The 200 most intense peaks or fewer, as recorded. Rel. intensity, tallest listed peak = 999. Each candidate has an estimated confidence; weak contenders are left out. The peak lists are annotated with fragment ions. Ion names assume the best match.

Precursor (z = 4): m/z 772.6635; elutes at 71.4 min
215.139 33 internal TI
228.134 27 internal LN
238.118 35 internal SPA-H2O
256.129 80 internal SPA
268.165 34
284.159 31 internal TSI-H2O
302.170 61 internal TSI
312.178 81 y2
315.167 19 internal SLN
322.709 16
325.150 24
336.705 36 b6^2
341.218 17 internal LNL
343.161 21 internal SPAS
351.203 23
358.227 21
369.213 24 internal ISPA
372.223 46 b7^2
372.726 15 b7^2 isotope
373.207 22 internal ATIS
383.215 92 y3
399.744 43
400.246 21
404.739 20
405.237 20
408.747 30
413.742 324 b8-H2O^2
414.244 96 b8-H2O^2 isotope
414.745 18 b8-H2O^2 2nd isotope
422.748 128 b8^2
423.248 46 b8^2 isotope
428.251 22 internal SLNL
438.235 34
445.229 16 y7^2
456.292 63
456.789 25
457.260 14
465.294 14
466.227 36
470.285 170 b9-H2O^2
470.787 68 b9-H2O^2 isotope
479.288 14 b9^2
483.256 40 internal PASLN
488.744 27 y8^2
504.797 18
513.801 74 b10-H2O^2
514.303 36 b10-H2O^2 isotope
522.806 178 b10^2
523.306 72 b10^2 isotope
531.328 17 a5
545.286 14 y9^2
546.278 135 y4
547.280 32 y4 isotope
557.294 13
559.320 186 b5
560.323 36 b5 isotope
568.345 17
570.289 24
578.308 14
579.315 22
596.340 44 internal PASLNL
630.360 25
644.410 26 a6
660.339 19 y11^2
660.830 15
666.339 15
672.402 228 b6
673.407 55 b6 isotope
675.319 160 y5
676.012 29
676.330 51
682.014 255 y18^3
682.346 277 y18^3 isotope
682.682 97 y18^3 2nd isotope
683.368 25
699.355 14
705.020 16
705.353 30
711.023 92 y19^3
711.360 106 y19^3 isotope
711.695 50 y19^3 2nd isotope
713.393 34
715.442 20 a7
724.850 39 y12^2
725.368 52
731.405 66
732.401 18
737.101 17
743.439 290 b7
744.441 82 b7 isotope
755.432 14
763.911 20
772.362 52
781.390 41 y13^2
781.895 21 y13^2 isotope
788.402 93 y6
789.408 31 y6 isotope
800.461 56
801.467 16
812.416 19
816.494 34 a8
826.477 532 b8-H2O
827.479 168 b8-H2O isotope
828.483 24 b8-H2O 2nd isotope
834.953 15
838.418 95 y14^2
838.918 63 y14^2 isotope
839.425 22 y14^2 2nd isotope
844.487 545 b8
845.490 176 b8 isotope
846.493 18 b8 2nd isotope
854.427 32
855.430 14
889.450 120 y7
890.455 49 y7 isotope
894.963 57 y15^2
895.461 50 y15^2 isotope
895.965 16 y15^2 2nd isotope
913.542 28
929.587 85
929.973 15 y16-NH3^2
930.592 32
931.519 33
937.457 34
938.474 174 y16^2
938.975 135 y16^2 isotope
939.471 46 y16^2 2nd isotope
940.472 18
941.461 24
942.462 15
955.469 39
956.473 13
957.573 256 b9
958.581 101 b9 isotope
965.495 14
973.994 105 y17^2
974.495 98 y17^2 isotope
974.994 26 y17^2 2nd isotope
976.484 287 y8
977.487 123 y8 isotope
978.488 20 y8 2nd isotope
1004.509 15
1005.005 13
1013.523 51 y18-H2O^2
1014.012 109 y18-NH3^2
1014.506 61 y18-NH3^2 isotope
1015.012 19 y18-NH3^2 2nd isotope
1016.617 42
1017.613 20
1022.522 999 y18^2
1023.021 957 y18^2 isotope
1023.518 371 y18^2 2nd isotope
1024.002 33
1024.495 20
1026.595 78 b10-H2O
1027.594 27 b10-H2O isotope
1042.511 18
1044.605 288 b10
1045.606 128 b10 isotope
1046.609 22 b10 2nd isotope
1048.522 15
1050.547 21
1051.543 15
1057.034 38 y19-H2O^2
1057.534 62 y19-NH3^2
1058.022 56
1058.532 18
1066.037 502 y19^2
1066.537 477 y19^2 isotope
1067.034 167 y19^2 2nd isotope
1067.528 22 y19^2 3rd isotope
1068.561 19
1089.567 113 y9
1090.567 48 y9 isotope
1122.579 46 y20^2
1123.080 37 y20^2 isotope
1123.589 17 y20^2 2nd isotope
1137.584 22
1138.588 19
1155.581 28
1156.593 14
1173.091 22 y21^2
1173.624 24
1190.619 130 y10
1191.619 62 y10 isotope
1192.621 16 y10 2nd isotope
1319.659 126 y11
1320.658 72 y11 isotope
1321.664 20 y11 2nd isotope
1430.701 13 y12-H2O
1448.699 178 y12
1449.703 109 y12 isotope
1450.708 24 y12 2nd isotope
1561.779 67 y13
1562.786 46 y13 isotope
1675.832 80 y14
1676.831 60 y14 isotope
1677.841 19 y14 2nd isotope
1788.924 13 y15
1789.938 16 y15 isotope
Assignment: TRTSIIATISPASLNLEETLSTLEYAHR (almost certain, 99%)
Formula: C134H223N37O46
Precursor error: +0.0 ppm
Protein's organism: Homo sapiens
Neutral mass: 3086.625 Da

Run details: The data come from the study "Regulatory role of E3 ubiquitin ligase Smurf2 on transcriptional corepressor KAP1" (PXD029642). Organism: Homo sapiens. Recorded for this sample: strain: HEK293T; material: cells; genotype: FLAG-KAP1 overexpression. The digest was prepared with trypsin. Fragmentation: HCD; instrument: Q Exactive.